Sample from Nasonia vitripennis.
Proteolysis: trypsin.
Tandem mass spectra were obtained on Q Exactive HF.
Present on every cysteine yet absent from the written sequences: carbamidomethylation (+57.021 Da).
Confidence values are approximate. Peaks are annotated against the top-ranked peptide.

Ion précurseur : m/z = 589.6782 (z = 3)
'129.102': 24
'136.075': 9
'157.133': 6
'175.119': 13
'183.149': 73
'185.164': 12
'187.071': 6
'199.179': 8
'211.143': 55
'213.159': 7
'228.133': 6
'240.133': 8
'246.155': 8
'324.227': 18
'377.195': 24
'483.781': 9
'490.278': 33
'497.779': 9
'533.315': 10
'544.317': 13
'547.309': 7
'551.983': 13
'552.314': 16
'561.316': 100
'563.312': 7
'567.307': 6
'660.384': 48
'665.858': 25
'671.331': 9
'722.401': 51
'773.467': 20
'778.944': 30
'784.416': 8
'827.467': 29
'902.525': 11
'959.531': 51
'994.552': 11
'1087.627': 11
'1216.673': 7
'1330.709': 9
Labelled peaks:
m/z 175.119: y1
m/z 246.155: y2
m/z 377.195: y3
m/z 490.278: y4
m/z 561.316: y5
m/z 660.384: y6
m/z 773.467: y7
m/z 959.531: y9
m/z 1087.627: y10
m/z 544.317: y10++
m/z 1216.673: y11
m/z 1330.709: y12
m/z 665.858: y12++
m/z 722.401: y13++
m/z 778.944: y14++
m/z 827.467: y15++
m/z 551.983: y15+++
m/z 211.143: b2
m/z 324.227: b3
m/z 994.552: b9
m/z 497.779: b9++
m/z 183.149: a2
m/z 185.164: int(LV-CO)
m/z 187.071: int(GE)
m/z 213.159: int(LV)
m/z 228.133: int(IN)
m/z 552.314: y15+++ isotope
Matches:
#1 LPIINEKGELVALMAR (99%)
Modifications: none | Formula: C79H139N21O22S | Error: +0.2 ppm | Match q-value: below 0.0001 | Neutral mass: 1766.013 Da